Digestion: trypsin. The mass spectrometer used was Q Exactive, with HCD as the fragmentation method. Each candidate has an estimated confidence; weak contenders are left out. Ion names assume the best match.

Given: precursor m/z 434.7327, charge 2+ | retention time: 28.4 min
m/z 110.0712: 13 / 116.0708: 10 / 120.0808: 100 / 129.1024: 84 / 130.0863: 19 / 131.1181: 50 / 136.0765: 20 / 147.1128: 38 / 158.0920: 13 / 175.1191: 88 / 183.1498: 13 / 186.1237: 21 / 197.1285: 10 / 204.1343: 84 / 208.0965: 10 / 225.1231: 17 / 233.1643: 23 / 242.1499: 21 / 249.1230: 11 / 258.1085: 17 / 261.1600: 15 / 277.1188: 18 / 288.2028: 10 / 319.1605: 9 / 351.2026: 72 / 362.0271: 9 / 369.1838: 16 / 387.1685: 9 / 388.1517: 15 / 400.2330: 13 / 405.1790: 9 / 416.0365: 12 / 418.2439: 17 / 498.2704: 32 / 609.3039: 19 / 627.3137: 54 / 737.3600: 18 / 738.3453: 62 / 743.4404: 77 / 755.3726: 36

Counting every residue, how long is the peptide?
7 residues in total.

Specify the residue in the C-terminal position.
Lysine, K.

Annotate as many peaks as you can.
120.08 imm(F), 129.10 y(1)-H2O, 130.09 y(1)-NH3, 147.11 y(1), 186.12 y(2)-H2O, 204.13 y(2), 225.12 b(2)-NH3, 242.15 b(2), 249.12 int. EF-CO, 258.11 int. QE, 277.12 int. EF, 351.20 y(3), 369.18 y(6)-H2O++, 387.17 int. QEF-H2O, 405.18 int. QEF, 498.27 y(4), 609.30 y(5)-H2O, 627.31 y(5), 737.36 y(6)-H2O, 738.35 y(6)-NH3, 755.37 y(6)

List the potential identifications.
IQEFFGK (99%)